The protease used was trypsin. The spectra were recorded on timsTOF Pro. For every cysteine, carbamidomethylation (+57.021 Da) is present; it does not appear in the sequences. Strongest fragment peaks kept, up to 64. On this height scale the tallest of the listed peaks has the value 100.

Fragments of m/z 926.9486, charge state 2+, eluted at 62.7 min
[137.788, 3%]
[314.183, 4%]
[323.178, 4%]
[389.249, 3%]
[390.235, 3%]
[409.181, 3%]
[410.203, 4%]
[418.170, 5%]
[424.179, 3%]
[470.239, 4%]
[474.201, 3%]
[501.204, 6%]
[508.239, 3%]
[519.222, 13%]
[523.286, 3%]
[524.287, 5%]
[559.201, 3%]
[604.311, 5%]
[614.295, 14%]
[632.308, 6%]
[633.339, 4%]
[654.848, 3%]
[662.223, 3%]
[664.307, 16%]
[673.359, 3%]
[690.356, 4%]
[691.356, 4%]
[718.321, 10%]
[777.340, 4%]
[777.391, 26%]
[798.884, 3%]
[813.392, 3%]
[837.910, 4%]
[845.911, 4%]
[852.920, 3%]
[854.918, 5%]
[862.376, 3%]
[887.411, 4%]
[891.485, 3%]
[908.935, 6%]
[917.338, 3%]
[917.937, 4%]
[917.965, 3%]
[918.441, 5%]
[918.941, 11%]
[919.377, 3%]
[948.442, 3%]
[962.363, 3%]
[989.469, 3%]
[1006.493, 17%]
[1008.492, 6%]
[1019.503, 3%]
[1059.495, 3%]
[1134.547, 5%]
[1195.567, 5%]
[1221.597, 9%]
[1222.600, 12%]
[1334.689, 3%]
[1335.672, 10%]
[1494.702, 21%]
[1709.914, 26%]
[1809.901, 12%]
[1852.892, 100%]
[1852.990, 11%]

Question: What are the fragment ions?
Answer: 389.25 -> y3 +TLR, 664.31 -> y5 +CD, 777.39 -> y6 +L, 1006.49 -> y8 +TQ, 1134.55 -> y9 +Q, 1221.60 -> y10 +S, 1334.69 -> y11 +I, 1494.70 -> y12 +C, 854.92 -> y14 2+ +TL, 519.22 -> b5, 632.31 -> b6 +I, 948.44 -> b9 +SQT, 989.47 -> y8-NH3, 845.91 -> y14-H2O 2+, 501.20 -> b5-H2O, 614.30 -> b6-H2O, 604.31 -> a6, 917.94 -> p-H2O 2+, 918.44 -> p-NH3 2+, 1852.89 -> p, 918.94 -> p-NH3 2+ isotope, 1222.60 -> y10 isotope

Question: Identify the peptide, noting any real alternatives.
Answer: {"GSTLCISQTQLCDTLR": "almost certain, 99%"}

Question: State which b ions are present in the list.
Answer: b5, b6 and b9.

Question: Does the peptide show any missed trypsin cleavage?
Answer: It has none.